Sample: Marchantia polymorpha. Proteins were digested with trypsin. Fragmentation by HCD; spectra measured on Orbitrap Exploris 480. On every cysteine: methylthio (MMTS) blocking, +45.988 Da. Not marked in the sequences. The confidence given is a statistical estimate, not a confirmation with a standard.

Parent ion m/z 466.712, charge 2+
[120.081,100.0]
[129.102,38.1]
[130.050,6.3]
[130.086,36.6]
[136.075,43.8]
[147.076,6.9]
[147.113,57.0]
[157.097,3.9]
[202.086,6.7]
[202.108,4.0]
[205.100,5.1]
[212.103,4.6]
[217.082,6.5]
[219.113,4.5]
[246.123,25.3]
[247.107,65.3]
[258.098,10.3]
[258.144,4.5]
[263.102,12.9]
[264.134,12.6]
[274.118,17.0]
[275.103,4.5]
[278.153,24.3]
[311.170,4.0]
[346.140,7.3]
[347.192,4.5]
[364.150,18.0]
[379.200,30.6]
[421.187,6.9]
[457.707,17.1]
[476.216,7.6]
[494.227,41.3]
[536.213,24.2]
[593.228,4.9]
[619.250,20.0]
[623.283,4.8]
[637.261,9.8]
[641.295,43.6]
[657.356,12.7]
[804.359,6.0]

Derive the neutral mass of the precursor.
With 1.00728 as the proton mass, (m/z − 1.00728) × 2 = 931.409 Da.

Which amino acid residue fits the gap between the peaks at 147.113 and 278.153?
It works out to 131.040, which fits methionine (M) (residue mass 131.040).

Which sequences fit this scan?
QYFDTMK
Match probability: 0.99

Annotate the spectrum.
120.08 F immonium; 147.11 y1; 136.08 Y immonium; 641.30 y5; 494.23 y4; 129.10 y1-H2O; 130.09 y1-NH3; 379.20 y3; 278.15 y2; 536.21 b4-H2O; 364.15 FDT internal; 457.71 precursor-H2O++; 274.12 b2-H2O; 263.10 FD internal; 264.13 a2; 637.26 b5-H2O; 476.22 y4-H2O; 346.14 FDT-H2O internal; 421.19 b3-H2O; 217.08 DT internal; 804.36 y6; 623.28 y5-H2O; 275.10 b2-NH3